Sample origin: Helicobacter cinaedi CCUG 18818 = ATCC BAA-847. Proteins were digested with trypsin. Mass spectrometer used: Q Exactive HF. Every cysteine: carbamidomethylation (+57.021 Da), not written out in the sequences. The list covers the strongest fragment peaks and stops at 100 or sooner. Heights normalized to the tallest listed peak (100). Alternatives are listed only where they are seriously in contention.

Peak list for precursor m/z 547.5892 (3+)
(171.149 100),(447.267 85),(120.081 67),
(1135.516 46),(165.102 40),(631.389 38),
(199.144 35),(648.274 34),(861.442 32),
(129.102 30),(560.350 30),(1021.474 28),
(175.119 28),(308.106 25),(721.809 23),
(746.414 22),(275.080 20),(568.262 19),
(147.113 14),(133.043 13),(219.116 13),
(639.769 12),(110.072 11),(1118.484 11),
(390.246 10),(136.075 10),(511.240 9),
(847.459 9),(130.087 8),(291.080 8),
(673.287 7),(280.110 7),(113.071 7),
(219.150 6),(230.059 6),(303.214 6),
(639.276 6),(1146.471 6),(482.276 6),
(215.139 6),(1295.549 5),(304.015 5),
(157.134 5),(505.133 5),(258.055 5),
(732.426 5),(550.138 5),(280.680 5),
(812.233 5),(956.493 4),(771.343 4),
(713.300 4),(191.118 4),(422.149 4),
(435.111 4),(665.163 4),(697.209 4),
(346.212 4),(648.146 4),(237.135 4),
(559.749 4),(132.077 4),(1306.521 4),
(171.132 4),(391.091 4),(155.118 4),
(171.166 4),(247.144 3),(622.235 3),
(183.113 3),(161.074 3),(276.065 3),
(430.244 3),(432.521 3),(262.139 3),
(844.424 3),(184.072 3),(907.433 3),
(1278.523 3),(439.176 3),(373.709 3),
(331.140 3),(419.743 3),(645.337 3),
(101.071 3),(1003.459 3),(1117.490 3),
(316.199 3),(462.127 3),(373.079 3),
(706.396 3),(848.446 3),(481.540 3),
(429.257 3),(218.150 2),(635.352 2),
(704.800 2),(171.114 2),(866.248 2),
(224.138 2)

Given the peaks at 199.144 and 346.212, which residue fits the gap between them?
That is a gap of 147.068, so it matches phenylalanine (F) (residue mass 147.068).

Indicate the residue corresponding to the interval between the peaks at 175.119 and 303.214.
The two peaks differ by 128.095; this matches lysine (K), residue mass 128.095.

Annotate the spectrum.
m/z 175.119: y1
m/z 303.214: y2
m/z 390.246: y3
m/z 447.267: y4
m/z 224.138: y4²⁺
m/z 560.350: y5
m/z 280.680: y5²⁺
m/z 631.389: y6
m/z 316.199: y6²⁺
m/z 746.414: y7
m/z 373.709: y7²⁺
m/z 861.442: y8
m/z 1021.474: y9
m/z 511.240: y9²⁺
m/z 1135.516: y10
m/z 568.262: y10²⁺
m/z 1295.549: y11
m/z 648.274: y11²⁺
m/z 432.521: y11³⁺
m/z 721.809: y12²⁺
m/z 481.540: y12³⁺
m/z 771.343: y13²⁺
m/z 199.144: b2
m/z 346.212: b3
m/z 429.257: y4-H2O
m/z 430.244: y4-NH3
m/z 1003.459: y9-H2O
m/z 1118.484: y10-NH3
m/z 559.749: y10-NH3²⁺
m/z 1278.523: y11-NH3
m/z 639.276: y11-H2O²⁺
m/z 639.769: y11-NH3²⁺
m/z 713.300: y12-NH3²⁺
m/z 171.149: a2
m/z 171.114: IG internal
m/z 219.150: VF-CO internal
m/z 247.144: VF internal
m/z 275.080: CN internal
m/z 276.065: CD internal
m/z 280.110: FC-CO internal
m/z 308.106: FC internal
m/z 391.091: CDD internal
m/z 422.149: FCN internal
m/z 435.111: CNC internal
m/z 462.127: CDDA internal
m/z 505.133: NCDD internal
m/z 550.138: CNCD internal
m/z 120.081: immonium F
m/z 133.043: immonium C(cam)

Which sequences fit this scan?
VVFCNCDDAIGSKR (prob. 99%)